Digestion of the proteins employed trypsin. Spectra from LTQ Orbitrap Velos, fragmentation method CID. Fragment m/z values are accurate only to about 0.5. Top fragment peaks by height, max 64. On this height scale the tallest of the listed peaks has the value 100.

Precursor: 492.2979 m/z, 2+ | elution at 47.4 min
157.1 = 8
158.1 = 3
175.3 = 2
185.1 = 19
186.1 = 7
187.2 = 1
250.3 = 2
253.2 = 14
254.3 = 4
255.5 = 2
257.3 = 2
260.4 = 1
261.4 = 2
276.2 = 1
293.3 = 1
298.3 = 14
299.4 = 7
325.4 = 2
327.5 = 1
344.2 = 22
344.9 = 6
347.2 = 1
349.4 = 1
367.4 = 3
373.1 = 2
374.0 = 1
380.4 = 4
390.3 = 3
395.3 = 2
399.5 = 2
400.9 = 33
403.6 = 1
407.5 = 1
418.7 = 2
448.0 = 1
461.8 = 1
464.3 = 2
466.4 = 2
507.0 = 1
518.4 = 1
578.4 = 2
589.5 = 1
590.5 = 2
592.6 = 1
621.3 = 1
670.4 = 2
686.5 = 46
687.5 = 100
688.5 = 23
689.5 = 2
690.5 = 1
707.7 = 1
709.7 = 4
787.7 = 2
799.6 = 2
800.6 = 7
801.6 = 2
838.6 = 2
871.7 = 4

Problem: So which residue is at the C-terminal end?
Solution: The residue is arginine (R).

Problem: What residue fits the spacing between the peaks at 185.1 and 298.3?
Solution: Here the gap is 113.2, a match for leucine or isoleucine (L/I) with its residue mass of 113.1.

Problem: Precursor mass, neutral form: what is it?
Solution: It comes to 982.581 Da, via (m/z − 1.00728) × 2.

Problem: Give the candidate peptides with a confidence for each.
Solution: LAIPAEITR (confidence 99%)

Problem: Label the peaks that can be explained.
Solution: 686.5 (y6+); 344.2 (y6++); 185.1 (b2+); 298.3 (b3+); 157.1 (a2+ or y1-H2O+); 367.4 (a4+); 799.6 (y7+)

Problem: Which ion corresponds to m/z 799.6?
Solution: The signal at m/z 799.6 corresponds to y7+, namely the last 7 residues (IPAEITR), charge 1+.

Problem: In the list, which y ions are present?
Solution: y6 and y7.